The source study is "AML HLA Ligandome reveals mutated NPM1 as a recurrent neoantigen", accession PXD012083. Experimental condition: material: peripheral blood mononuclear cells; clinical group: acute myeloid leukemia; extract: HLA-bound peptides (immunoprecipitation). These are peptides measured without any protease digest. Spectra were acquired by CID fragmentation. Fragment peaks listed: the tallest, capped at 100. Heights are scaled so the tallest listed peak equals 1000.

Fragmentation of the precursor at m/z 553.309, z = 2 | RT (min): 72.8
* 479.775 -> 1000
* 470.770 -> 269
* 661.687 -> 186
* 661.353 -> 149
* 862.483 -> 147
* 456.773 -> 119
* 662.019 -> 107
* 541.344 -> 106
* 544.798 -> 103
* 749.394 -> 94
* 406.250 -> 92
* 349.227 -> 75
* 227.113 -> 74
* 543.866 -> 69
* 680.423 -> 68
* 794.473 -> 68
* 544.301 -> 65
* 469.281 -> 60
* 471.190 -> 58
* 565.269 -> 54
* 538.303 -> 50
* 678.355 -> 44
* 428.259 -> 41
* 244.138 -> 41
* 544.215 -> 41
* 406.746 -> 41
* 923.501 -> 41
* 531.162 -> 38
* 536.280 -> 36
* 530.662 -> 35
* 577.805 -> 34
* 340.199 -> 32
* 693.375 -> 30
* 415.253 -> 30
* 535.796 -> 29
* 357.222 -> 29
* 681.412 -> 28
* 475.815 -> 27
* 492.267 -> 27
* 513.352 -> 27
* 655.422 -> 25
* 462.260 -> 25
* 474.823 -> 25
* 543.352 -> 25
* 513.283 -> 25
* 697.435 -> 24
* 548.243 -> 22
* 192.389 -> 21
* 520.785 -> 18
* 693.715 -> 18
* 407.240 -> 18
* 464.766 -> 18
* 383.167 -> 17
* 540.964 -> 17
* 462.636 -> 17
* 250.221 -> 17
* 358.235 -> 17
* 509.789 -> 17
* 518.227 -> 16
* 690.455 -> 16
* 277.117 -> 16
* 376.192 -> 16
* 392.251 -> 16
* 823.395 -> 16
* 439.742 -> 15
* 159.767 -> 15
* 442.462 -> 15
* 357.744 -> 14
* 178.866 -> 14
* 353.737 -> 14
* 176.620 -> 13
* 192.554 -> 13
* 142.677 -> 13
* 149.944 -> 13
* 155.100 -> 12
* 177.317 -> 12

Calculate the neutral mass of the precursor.
It is 1104.603 Da, since (m/z − 1.00728) × 2 gives that value.

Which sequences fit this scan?
SRLAIRNEF (prob. 99%)

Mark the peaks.
565.269  y4
678.355  y5
749.394  y6
862.483  y7
509.789  y8++
244.138  b2
357.222  b3
428.259  b4
541.344  b5
697.435  b6
349.227  b6++
406.250  b7++
470.770  b8++
277.117  y2-H2O
548.243  y4-NH3
227.113  b2-NH3
340.199  b3-NH3
680.423  b6-NH3
794.473  b7-NH3
923.501  b8-NH3
462.260  b8-NH3++
513.352  a5
544.301  precursor-H2O++
544.798  precursor-NH3++

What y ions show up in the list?
y4, y5, y6, y7 and y8.